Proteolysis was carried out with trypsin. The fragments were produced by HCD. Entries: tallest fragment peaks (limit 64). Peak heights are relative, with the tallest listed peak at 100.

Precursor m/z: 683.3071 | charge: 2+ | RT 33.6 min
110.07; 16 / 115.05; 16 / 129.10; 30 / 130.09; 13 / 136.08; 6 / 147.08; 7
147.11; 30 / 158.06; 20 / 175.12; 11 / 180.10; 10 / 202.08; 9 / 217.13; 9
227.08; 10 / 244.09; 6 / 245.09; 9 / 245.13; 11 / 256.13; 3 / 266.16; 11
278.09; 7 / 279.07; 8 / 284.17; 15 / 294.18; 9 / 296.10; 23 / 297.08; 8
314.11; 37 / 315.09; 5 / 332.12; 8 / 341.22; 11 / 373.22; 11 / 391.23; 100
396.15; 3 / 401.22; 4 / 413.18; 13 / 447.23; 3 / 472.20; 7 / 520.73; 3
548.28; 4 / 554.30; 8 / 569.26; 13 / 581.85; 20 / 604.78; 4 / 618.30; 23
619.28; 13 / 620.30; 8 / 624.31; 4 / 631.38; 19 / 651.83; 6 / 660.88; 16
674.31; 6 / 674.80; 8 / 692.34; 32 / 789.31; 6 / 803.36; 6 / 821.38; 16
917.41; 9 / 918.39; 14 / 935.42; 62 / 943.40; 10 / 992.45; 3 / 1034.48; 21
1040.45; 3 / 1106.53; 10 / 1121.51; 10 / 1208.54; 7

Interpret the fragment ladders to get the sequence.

Since the precursor at m/z 683.3071 has charge 2+, its neutral mass is 1364.600 Da.

The y-ion series, read from the C-terminus, with a start of 19.018 (water plus a proton):
y1 147.11: +128.09 = K
y2 284.17: +137.06 = H
y3 447.23: +163.06 = Y
y4 548.28: +101.05 = T
y6 692.34: +144.06 = maybe G + S; order not shown
y7 821.38: +129.04 = E
y8 935.42: +114.04 = N
y9 1034.48: +99.06 = V
y10 1121.51: +87.03 = S
What remains between the final y ion and the whole peptide (MH+)? 244.10 = maybe M(+15.99) + P; order not shown

b series, reading in from the N-terminus, initial value a proton (1.007):
b1 158.06: +157.05 = N with the terminal +43.01
b2 245.09: +87.03 = S
b3 332.12: +87.03 = S

Sequence with mass gaps: (carb)-NSSVNE[144.06 Da]TYHK.

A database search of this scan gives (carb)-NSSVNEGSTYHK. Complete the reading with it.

- GS: calculated 144.053, observed 144.06
The peptide's calculated mass is 1364.596 Da.

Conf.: confident
Labelled peaks: [(147.11, "y1"), (284.17, "y2"), (447.23, "y3"), (548.28, "y4"), (692.34, "y6"), (821.38, "y7"), (935.42, "y8"), (1034.48, "y9"), (1121.51, "y10"), (604.78, "y11²⁺"), (158.06, "b1"), (245.09, "b2"), (332.12, "b3"), (129.10, "y1-H2O"), (130.09, "y1-NH3"), (266.16, "y2-H2O"), (803.36, "y7-H2O"), (917.41, "y8-H2O"), (918.39, "y8-NH3"), (227.08, "b2-H2O"), (314.11, "b3-H2O"), (315.09, "b3-NH3"), (413.18, "b4-H2O"), (244.09, "NE internal"), (110.07, "Imm-H"), (136.08, "Imm-Y")]